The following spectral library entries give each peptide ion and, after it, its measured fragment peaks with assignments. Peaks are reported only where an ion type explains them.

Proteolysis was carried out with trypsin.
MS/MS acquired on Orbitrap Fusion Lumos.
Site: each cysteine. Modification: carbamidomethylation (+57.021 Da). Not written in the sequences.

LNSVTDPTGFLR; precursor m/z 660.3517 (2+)
120.080   2 = immonium F
159.113   4 = internal SV-CO
174.087   1 = internal NS-CO
175.118   4 = y(1)
183.113   7 = internal VT-H2O
184.071   1 = internal NS-H2O
187.108   3 = internal SV
200.139   3 = a(2)
201.123   1 = internal VT
202.081   3 = internal NS
211.107   6 = b(2)-NH3
228.134   17 = b(2)
256.130   2 = internal PTG
283.140   2 = internal NSV-H2O
288.204   4 = y(2)
297.155   16 = b(3)-H2O
298.138   1 = b(3)-NH3
301.150   1 = internal NSV
315.166   11 = b(3)
396.224   3 = b(4)-H2O
403.195   2 = internal PTGF
492.294   3 = y(4)
516.284   1 = internal PTGFL
537.783   2 = y(10)-H2O++
593.341   2 = y(5)
672.379   1 = y(6)-H2O
673.371   2 = y(6)-NH3
690.392   100 = y(6)
805.420   13 = y(7)
906.467   46 = y(8)
1005.532   12 = y(9)
1074.549   2 = y(10)-H2O
1092.565   27 = y(10)
1206.605   3 = y(11)
Confidence: 0.99

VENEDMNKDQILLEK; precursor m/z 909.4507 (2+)
102.055   16 = immonium E
129.102   58 = y(1)-H2O
130.086   38 = y(1)-NH3
147.113   70 = y(1)
199.180   16 = internal IL-CO
201.123   79 = a(2)
216.098   18 = internal EN-CO
226.083   29 = internal EN-H2O
227.175   22 = internal IL
229.118   84 = b(2)
243.136   14 = internal LE
244.093   76 = internal EN
258.144   98 = y(2)-H2O
276.155   95 = y(2)
343.160   34 = b(3)
357.176   20 = internal DQI
359.119   38 = internal NED
389.238   100 = y(3)
470.259   11 = internal DQIL
472.204   12 = b(4)
485.268   9 = internal KDQI
502.324   78 = y(4)
587.228   19 = b(5)
602.252   24 = b(10)++
615.408   21 = y(5)
701.240   12 = b(6)-NH3
718.268   10 = b(6)
743.468   24 = y(6)
832.319   11 = b(7)
850.908   9 = y(14)-H2O++
858.490   34 = y(7)
859.915   19 = y(14)++
900.936   10 = precursor-NH3++
960.402   10 = b(8)
986.585   22 = y(8)
1075.431   19 = b(9)
1100.629   38 = y(9)
1203.490   90 = b(10)
1231.683   38 = y(10)
1316.582   27 = b(11)
1346.689   35 = y(11)
1589.776   44 = y(13)
1817.897   79 = precursor
Confidence: 0.99